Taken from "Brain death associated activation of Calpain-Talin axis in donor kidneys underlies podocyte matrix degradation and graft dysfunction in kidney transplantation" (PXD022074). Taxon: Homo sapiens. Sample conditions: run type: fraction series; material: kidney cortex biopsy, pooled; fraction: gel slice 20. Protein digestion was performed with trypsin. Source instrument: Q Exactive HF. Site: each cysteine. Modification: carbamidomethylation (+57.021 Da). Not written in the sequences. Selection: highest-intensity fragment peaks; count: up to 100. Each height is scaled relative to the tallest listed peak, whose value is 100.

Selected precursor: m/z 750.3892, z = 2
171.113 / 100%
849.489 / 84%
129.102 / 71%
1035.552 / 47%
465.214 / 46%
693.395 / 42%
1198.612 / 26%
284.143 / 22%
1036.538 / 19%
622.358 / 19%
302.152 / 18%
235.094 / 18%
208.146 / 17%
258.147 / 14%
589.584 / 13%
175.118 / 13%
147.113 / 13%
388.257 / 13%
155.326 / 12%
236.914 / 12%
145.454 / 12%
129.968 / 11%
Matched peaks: 147.113 y1 +K | 1035.552 y8 | 1198.612 y9 +Y | 171.113 b2 +LG | 302.152 b3 +M | 465.214 b4 +Y | 129.102 y1-18 | 284.143 b3-18
Hits:
  LGMYREAEKQFK (very likely)
Backbone bonds with an ion: 4 of 11; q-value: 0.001; Protein match: Tetratricopeptide repeat protein 8 (TTC8, Q8TAM2); Protein's organism: Homo sapiens; Residues the ladder does not order: L1-G2, R5-F11